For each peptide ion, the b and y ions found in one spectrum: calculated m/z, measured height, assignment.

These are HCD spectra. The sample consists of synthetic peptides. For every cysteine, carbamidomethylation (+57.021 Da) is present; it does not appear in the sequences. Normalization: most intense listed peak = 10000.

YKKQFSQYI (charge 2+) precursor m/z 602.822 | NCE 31
132.10 [3101][y1]  292.17 [2500][b2]  295.17 [10000][y2]  391.71 [700][b6^2+]  455.74 [1801][b7^2+]
521.29 [1100][y8^2+]  537.27 [2600][b8^2+]  548.32 [1899][b4]  695.39 [2700][b5]  910.48 [7500][b7]
913.48 [5898][y7]  1041.57 [700][y8]  1073.54 [1400][b8]

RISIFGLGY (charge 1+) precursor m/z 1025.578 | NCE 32
239.10 [2952][y2]  270.19 [3279][b2]  357.22 [5083][b3]  470.31 [5576][b4]  556.28 [4917][y5]
617.38 [5903][b5]  674.40 [3936][b6]  787.48 [4917][b7]  844.50 [10000][b8]

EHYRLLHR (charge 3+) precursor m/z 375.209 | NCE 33
156.59 [400][y2^2+]  175.12 [7100][y1]  267.11 [1000][b2]  312.18 [3401][y2]  347.73 [1899][y5^2+]
425.26 [2300][y3]  429.26 [10000][y6^2+]  497.79 [1200][y7^2+]  538.35 [2100][y4]

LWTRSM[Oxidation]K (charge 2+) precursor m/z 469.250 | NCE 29
147.11 [1299][y1]  300.17 [2078][b2]  412.71 [3376][y6^2+]  537.28 [519][y4]  557.32 [779][b4]
638.33 [10000][y5]  791.39 [779][b6]  824.41 [4417][y6]

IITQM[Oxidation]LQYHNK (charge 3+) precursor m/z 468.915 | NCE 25
147.11 [200][y1]  227.18 [1300][b2]  261.16 [600][y2]  398.21 [400][y3]  475.23 [400][y7^2+]
539.26 [500][y8^2+]  561.28 [800][y4]  589.78 [10000][y9^2+]  603.32 [100][b5]  646.33 [2700][y10^2+]
689.34 [400][y5]  802.42 [400][y6]  949.46 [700][y7]

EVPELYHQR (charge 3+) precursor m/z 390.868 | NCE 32
175.12 [4199][y1]  220.62 [2500][y3^2+]  229.12 [600][b2]  302.15 [2200][y4^2+]  303.18 [5098][y2]
358.70 [2000][y5^2+]  423.22 [3201][y6^2+]  440.24 [7900][y3]  471.74 [2700][y7^2+]  603.30 [10000][y4]
716.38 [9199][y5]  845.43 [7300][y6]

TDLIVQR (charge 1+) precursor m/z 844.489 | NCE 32
175.12 [2700][y1]  217.08 [400][b2]  303.18 [500][y2]  330.17 [3899][b3]  402.25 [500][y3]
443.25 [2000][b4]  542.32 [500][b5]  628.41 [10000][y5]